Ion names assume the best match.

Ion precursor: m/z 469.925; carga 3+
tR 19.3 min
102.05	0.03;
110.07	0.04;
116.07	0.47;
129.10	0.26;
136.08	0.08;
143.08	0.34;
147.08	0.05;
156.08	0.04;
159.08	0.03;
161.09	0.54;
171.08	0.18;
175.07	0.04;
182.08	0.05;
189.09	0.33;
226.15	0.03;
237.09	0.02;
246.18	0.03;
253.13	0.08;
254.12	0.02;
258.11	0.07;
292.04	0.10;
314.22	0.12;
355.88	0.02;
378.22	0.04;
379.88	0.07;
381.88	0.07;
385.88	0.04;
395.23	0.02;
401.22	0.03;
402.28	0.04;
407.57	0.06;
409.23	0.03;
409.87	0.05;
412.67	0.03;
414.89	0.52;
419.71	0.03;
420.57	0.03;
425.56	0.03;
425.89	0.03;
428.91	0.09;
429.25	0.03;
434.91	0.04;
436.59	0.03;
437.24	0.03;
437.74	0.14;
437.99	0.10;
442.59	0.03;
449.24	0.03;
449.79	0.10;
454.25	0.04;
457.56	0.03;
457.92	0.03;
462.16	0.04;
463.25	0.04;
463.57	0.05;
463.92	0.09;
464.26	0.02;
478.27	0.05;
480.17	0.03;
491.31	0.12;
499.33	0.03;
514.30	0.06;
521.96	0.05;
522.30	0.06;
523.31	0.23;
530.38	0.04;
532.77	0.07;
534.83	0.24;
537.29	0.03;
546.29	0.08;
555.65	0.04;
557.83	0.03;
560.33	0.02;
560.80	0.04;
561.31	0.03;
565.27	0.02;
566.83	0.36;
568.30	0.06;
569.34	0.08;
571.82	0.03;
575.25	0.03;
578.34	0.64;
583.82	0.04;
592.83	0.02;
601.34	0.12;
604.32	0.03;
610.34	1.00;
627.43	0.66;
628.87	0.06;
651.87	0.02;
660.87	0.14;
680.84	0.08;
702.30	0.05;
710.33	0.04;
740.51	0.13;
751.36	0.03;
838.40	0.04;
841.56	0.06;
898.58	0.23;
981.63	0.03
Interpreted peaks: 129.10 [y1-H2O] | 147.08 [internal SS-CO] | 159.08 [internal GT] | 161.09 [a2] | 171.08 [b2-H2O] | 175.07 [internal SS] | 189.09 [b2] | 226.15 [internal PK] | 246.18 [y2] | 258.11 [b3-H2O] | 314.22 [y5²⁺] | 378.22 [y10³⁺] | 402.28 [y3] | 449.79 [y8²⁺] | 463.92 [precursor-H2O³⁺] | 491.31 [y9-CH4SO²⁺] | 523.31 [y9²⁺] | 530.38 [y4] | 534.83 [y10-CH4SO²⁺] | 566.83 [y10²⁺] | 578.34 [y11-CH4SO²⁺] | 601.34 [y11-H2O²⁺] | 610.34 [y11²⁺] | 627.43 [y5] | 628.87 [y12-CH4SO²⁺] | 660.87 [y12²⁺] | 740.51 [y6] | 841.56 [y7] | 898.58 [y8]
Assignment: STSSM(+15.99)GTLPKRVK (prob. 99%)
PTMs: oxidation on M5 | Molecular formula: C58H106N18O20S | Bond coverage: 11 of 12 | Protein's organism: Homo sapiens | Order taken from the database: V12-K13

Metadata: The sample under study is from Homo sapiens. Dissociation method: HCD.